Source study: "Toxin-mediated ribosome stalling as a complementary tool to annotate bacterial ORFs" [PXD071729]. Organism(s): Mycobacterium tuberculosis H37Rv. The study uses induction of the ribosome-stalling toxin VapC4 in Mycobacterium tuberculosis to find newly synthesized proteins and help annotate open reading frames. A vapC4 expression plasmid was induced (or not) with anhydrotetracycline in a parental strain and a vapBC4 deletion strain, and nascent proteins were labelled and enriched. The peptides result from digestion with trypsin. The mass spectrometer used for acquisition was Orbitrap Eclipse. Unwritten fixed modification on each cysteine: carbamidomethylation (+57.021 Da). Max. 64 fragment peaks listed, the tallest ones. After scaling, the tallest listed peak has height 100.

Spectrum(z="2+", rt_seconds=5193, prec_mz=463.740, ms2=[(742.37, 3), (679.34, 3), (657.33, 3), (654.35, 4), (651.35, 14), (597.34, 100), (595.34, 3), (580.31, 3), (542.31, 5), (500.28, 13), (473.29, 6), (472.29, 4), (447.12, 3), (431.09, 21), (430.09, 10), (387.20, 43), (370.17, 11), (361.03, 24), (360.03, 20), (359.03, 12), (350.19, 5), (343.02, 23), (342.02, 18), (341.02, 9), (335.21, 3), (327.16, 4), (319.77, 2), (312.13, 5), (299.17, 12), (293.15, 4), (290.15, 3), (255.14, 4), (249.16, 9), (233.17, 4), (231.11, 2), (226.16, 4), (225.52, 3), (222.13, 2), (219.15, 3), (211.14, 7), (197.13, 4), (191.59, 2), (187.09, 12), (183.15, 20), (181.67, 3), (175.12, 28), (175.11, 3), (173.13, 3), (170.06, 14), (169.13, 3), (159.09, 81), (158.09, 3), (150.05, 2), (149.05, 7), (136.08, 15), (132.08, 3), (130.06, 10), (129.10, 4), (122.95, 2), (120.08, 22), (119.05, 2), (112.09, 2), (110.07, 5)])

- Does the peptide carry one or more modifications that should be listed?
  Yes, specifically acetylation on the N-terminus.

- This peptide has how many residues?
  7 residues.

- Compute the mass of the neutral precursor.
  Neutral mass = 2 × (m/z − 1.00728) = 925.465 Da.

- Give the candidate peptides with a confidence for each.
  (+42.01)-TWPLPDR - near certain

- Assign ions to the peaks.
  112.09 R-NH3 immonium; 158.09 y1-NH3; 159.09 W immonium; 175.12 y1; 183.15 internal PL-CO; 211.14 internal PL; 290.15 y2; 299.17 y5(2+); 312.13 b2-H2O; 370.17 y3-NH3; 387.20 y3; 500.28 y4; 580.31 y5-NH3; 597.34 y5

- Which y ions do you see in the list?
  y1, y2, y3, y4 and y5.

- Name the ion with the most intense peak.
  It is y5 at m/z 597.34: the last 5 residues (PLPDR), charge 1+.

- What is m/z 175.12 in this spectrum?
  m/z 175.12 is assigned as y1, that is, the last residue (R), charge 1+.